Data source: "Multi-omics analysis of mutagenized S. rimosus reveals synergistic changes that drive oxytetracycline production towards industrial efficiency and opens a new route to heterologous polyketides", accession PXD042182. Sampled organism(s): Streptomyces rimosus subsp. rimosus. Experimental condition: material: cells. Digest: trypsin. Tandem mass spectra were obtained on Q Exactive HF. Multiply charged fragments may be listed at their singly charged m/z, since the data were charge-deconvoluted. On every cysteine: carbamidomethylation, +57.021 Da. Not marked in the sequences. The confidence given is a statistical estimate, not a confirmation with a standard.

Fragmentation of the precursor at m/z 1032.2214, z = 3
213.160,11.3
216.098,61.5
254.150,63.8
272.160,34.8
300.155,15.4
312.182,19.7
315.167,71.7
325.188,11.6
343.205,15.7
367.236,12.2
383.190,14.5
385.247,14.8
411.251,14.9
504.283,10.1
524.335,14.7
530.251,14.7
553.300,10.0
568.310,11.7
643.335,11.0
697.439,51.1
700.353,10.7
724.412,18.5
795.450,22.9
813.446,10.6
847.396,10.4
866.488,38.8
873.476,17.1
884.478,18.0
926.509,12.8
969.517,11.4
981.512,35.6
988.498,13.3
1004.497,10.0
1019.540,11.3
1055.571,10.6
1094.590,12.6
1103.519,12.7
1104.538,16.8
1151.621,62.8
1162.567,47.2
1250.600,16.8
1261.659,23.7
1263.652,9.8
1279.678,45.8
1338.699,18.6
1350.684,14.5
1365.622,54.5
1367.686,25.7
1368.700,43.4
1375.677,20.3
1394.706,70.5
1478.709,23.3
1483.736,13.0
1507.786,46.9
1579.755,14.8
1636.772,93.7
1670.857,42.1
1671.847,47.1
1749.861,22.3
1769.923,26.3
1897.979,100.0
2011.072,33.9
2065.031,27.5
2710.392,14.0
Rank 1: ASILADTLEAVIGAVYLDQGLDAAAELVHR (99%)
Calculated monoisotopic mass: 3093.6346 Da; Mass error: +2.5 ppm; Matched intensity: 50%; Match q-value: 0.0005; Source protein: Ribonuclease 3 (rnc, A0ABY3YYC7); Position in protein: 131-160; Organism: Streptomyces rimosus; Observed mass: 3093.642 Da
Identified fragments: 213.160 [internal VI]; 254.150 [b3-18]; 272.160 [b3]; 300.155 [internal LAD]; 312.182 [y2]; 367.236 [b4-18]; 385.247 [b4]; 411.251 [y3]; 524.335 [y4]; 553.300 [b6-18]; 724.412 [y6]; 795.450 [y7]; 866.488 [y8]; 981.512 [y9]; 1055.571 [y20^2+]; 1094.590 [y10]; 1151.621 [y11]; 1261.659 [y12-18]; 1279.678 [y12]; 1394.706 [y13]; 1507.786 [y14]; 1670.857 [y15]; 1671.847 [y15 13C]; 1769.923 [y16]; 1897.979 [y18]; 2011.072 [y19]; 2710.392 [y26]